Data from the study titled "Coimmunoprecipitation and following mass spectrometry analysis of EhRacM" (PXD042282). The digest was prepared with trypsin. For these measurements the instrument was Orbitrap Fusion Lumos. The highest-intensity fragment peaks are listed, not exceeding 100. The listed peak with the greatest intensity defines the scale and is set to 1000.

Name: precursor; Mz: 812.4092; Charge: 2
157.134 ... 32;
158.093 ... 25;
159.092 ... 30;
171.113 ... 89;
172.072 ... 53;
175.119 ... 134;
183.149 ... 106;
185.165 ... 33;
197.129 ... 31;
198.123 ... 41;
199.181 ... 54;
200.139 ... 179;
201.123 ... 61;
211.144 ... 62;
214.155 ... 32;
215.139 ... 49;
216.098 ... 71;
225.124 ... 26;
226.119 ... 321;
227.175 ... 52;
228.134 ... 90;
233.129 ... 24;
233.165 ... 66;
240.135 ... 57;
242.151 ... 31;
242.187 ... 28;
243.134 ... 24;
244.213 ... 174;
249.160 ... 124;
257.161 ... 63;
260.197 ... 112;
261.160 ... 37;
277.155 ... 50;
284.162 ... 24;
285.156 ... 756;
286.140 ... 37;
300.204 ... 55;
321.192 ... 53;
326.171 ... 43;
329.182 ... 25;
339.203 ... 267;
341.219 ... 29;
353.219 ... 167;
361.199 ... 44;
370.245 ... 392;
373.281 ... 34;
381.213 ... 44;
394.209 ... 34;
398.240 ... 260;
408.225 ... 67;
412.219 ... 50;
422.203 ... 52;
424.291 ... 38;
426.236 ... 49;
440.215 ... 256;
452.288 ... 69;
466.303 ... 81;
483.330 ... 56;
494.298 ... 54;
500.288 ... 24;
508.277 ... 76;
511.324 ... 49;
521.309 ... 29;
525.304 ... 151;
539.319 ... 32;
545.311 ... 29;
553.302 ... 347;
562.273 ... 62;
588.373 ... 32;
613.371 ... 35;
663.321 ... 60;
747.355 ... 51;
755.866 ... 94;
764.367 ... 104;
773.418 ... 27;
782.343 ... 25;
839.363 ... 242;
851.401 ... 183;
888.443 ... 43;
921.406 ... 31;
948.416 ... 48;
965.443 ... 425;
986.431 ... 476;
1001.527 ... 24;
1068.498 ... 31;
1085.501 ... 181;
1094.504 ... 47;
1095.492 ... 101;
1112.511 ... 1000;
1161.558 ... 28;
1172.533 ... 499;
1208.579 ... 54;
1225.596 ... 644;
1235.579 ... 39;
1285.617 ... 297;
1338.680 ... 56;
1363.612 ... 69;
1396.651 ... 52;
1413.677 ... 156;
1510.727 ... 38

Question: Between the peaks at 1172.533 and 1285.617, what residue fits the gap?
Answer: The residue mass of leucine or isoleucine (L/I) is 113.084, which matches the gap of 113.084.

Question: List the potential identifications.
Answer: LPQLSVFGNDYNTR
Assignment confidence: 0.99
Other contenders: none close

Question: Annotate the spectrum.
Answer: 158.09 y1-NH3; 175.12 y1; 183.15 a2; 211.14 b2; 321.19 b3-H2O; 329.18 internal-QLS; 339.20 b3; 424.29 a4; 426.24 internal-PQLS; 452.29 b4; 511.32 a5; 521.31 b5-H2O; 525.30 internal-PQLSV; 539.32 b5; 747.36 y13-NH3^2; 755.87 y13^2; 782.34 y6; 839.36 y7; 986.43 y8; 1085.50 y9; 1172.53 y10; 1285.62 y11; 1396.65 y12-NH3; 1413.68 y12; 1510.73 y13

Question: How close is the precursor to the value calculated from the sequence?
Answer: The calculated m/z is 812.4099, so the error is -0.9 ppm.

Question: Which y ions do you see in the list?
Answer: y1, y6, y7, y8, y9, y10, y11, y12 and y13.